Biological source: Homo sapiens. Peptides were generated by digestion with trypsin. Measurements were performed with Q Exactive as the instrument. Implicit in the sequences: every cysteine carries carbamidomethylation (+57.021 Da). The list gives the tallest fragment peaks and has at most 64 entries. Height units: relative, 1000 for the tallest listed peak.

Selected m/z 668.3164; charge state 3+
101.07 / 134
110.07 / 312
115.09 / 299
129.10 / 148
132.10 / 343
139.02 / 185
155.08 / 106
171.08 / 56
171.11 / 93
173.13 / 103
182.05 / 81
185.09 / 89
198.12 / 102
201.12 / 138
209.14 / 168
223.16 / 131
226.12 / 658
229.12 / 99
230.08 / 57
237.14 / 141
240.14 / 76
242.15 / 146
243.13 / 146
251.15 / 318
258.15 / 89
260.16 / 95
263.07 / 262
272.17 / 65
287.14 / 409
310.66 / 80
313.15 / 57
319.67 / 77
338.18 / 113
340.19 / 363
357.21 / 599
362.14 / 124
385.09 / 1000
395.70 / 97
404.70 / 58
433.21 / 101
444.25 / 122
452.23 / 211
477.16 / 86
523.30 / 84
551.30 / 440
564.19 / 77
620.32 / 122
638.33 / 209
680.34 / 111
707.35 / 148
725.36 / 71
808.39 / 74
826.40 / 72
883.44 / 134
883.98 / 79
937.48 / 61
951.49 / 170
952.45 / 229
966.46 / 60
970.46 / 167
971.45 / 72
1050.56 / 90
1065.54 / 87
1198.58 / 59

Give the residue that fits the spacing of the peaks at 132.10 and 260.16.
The difference is 128.06, which corresponds to glutamine (Q), residue mass 128.06.

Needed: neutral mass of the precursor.
2001.927 Da, calculated as (m/z − 1.00728) × 3.

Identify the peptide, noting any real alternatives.
* HLSNVSSTGSIDM[Oxidation]VDSPQL [99%]

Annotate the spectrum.
PQ internal at 226.12, y3 at 357.21, b5 at 551.30, y3-NH3 at 340.19, y1 at 132.10, b2 at 251.15, imm(H) at 110.07, DM[Oxidation] internal at 263.07, b10-H2O at 952.45, b4 at 452.23, b6 at 638.33, b10 at 970.46, b7-H2O at 707.35, y2-NH3 at 243.13, y2-H2O at 242.15, LS internal at 201.12, imm(Q) at 101.07, a2 at 223.16, DM[Oxidation]V internal at 362.14, b6-H2O at 620.32, y4 at 444.25, b3 at 338.18, LS-CO internal at 173.13, PQ-CO internal at 198.12, b9-H2O++ at 433.21, ID internal at 229.12, y2 at 260.16, SP internal at 185.09, GSI internal at 258.15, b11-H2O at 1065.54, DM[Oxidation]VD internal at 477.16, b6-H2O++ at 310.66, b6++ at 319.67, GSI-H2O internal at 240.14, b8-H2O at 808.39, b7 at 725.36, b12 at 1198.58, b8-H2O++ at 404.70, SPQ internal at 313.15